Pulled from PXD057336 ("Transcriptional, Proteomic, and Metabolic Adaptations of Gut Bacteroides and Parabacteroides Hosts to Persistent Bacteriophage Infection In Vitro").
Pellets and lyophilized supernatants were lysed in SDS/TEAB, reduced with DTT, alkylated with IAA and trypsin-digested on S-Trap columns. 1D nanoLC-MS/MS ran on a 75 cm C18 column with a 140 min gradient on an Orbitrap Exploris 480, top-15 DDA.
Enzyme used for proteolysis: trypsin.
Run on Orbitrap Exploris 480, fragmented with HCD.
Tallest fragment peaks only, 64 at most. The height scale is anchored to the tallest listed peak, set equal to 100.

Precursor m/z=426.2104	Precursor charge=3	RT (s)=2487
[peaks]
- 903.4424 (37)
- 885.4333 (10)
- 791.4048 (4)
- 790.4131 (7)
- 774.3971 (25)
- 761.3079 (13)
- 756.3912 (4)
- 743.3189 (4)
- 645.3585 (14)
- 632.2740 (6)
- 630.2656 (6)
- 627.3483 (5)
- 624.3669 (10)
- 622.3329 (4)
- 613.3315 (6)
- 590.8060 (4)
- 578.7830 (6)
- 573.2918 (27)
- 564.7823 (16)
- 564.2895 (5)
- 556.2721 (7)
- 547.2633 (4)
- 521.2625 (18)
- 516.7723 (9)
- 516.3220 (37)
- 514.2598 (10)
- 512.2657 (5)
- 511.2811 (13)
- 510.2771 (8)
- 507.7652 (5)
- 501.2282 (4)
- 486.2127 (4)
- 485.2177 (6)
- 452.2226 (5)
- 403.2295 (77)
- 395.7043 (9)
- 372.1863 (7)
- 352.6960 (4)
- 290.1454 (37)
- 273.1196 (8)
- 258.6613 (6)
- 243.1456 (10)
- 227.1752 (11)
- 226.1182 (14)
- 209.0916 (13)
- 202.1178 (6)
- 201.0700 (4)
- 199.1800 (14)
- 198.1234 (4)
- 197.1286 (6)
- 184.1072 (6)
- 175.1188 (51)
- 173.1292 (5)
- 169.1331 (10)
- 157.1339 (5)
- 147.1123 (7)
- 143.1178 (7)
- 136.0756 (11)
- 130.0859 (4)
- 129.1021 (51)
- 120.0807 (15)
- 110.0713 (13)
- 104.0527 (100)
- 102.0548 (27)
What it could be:
1) MNKEEELIDR [firm, 99%]
Modifications: none
Chemical formula: C52H89N15O20S
Annotated peaks: 175.1188 [y1], 290.1454 [y2], 403.2295 [y3], 202.1178 [y3²⁺], 516.3220 [y4], 258.6613 [y4²⁺], 645.3585 [y5], 774.3971 [y6], 903.4424 [y7], 452.2226 [y7²⁺], 573.2918 [y9²⁺], 632.2740 [b5], 761.3079 [b6], 273.1196 [y2-NH3], 627.3483 [y5-H2O], 756.3912 [y6-H2O], 885.4333 [y7-H2O], 507.7652 [y8-NH3²⁺], 564.2895 [y9-H2O²⁺], 564.7823 [y9-NH3²⁺], 485.2177 [b4-H2O], 199.1800 [int LI-CO], 227.1752 [int LI], 243.1456 [int NK], 372.1863 [int NKE], 501.2282 [int NKEE], 102.0548 [E immonium], 104.0527 [M immonium]